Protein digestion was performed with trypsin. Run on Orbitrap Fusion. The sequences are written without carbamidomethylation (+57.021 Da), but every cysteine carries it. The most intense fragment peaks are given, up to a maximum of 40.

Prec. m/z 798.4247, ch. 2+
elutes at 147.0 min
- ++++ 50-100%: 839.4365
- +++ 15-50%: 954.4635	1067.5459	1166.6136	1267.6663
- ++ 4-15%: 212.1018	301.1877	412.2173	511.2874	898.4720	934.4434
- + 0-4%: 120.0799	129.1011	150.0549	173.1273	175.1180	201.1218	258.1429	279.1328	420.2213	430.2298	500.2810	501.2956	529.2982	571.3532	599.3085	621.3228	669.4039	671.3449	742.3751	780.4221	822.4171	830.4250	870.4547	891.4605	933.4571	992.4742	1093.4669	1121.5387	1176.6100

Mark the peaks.
y8 = 839.4365 | y10 = 1067.5459 | y9 = 954.4635 | y12 = 1267.6663 | y11 = 1166.6136 | b6-18 = 511.2874 | b5-18 = 412.2173 | b3-18 = 212.1018 | b6 = 529.2982 | y6 = 671.3449 | int(VT) = 201.1218 | y1 = 175.1180 | y4 = 500.2810 | y7 = 742.3751 | b5 = 430.2298 | int(TGV) = 258.1429 | y8^2 = 420.2213 | y8-17 = 822.4171 | int(VT-28) = 173.1273

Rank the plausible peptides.
ATGVTVIDPAGNPVER (prob. 99%)

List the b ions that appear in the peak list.
b5 and b6.